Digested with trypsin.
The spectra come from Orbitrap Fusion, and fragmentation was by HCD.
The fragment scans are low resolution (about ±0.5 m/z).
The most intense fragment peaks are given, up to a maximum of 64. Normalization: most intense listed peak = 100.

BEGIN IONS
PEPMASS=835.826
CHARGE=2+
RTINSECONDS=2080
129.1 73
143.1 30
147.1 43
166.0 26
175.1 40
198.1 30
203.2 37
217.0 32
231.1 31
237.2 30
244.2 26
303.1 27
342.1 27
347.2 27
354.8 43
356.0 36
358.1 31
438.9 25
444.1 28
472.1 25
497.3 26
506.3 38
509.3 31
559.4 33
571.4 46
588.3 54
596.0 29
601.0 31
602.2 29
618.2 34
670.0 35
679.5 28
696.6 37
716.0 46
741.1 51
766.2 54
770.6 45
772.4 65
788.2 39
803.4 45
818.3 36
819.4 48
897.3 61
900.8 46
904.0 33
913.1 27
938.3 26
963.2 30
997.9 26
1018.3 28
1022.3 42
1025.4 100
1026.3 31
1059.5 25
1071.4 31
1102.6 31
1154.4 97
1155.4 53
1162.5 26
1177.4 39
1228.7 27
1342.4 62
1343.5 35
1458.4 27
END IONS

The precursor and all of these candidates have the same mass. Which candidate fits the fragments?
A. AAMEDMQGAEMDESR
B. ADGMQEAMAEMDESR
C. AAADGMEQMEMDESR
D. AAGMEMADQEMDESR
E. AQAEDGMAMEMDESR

C

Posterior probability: 0.99
Assigned peaks: 143.1 is b2; 175.1 is y1; 506.3 is y4; 766.2 is y6; 897.3 is y7; 1025.4 is y8; 1026.3 is y8 iso1; 1154.4 is y9; 1155.4 is y9 iso1; 1342.4 is y11; 1343.5 is y11 iso1